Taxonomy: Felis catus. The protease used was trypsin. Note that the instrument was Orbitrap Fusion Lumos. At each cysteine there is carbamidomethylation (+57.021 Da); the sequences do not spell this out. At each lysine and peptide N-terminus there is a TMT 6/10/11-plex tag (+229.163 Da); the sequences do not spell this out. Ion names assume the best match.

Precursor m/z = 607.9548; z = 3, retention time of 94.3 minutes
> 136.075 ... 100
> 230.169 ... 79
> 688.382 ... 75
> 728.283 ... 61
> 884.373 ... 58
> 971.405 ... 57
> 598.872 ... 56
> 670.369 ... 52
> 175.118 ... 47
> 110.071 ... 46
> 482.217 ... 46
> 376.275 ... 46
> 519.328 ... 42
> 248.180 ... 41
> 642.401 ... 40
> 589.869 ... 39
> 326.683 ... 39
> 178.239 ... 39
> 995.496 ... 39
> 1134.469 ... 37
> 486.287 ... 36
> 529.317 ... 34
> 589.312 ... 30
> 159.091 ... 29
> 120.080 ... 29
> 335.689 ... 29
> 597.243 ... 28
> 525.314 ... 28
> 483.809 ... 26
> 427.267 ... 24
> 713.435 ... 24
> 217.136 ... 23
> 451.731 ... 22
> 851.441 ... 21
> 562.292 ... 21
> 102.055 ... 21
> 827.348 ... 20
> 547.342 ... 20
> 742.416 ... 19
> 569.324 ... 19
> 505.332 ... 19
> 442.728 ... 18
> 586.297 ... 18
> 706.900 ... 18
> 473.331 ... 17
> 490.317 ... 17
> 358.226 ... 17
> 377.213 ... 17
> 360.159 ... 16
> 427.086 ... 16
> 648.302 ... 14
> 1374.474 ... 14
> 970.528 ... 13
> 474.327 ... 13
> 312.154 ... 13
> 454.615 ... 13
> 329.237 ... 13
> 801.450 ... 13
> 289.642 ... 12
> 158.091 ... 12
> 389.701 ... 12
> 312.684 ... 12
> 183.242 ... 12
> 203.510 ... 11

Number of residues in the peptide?
It has 14 residues.

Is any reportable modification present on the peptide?
No reportable modification.

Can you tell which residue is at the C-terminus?
That is arginine (R).

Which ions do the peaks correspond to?
y1 = 175.118 | y3 = 482.217 | y4 = 597.243 | y5 = 728.283 | y6 = 827.348 | y7 = 884.373 | y8 = 971.405 | y9 = 1134.469 | b2 = 358.226 | b3 = 486.287 | b5 = 688.382 | b6 = 851.441 | b8 = 995.496 | y1-NH3 = 158.091 | b4-H2O = 569.324 | b5-H2O = 670.369 | F immonium = 120.080 | Y immonium = 136.075 | intact tag = 230.169

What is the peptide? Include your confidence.
AGQTTYSGVMDCFR 99%

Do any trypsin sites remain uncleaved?
No.